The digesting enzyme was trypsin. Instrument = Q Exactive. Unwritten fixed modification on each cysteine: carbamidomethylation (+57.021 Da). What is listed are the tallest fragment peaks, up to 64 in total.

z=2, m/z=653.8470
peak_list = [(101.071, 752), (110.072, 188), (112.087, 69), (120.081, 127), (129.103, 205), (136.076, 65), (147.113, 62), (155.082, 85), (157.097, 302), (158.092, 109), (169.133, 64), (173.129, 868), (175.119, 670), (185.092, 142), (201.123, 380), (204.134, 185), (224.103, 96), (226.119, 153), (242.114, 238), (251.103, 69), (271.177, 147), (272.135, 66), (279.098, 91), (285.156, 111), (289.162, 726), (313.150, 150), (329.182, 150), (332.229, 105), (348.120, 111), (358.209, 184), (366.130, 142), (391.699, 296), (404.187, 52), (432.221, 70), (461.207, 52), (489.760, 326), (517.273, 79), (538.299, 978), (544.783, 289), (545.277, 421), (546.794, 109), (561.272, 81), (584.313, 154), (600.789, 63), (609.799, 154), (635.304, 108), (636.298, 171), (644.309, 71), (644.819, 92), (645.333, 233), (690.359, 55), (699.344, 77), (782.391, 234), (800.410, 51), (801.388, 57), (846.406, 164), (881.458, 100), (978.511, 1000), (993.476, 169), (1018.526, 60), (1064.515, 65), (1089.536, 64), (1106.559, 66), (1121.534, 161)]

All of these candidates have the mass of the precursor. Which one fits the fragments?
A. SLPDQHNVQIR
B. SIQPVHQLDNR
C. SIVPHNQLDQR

SIQPVHQLDNR, candidate B.

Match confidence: 99%
Annotated peaks:
101.071: Q immonium
110.072: H immonium
112.087: R-NH3 immonium
158.092: y1-NH3
173.129: a2
175.119: y1
201.123: b2
226.119: QP internal
272.135: y2-NH3
289.162: y2
329.182: b3
391.699: y6++
404.187: y3
489.760: y8++
517.273: y4
544.783: y9-H2O++
545.277: y9-NH3++
645.333: y5
690.359: PVHQLD internal
782.391: y6
881.458: y7
978.511: y8
1018.526: b9
1089.536: y9-NH3
1106.559: y9
Further peaks fit a co-eluting peptide: SPGAFFDHDKGK (2+, m/z 653.31): y1 147.113, b2 185.092, y2 204.134, b3 242.114, b4 313.150, y3 332.229, y5 584.313, y6 699.344, y7 846.406, y8 993.476, y9 1064.515, y10 1121.534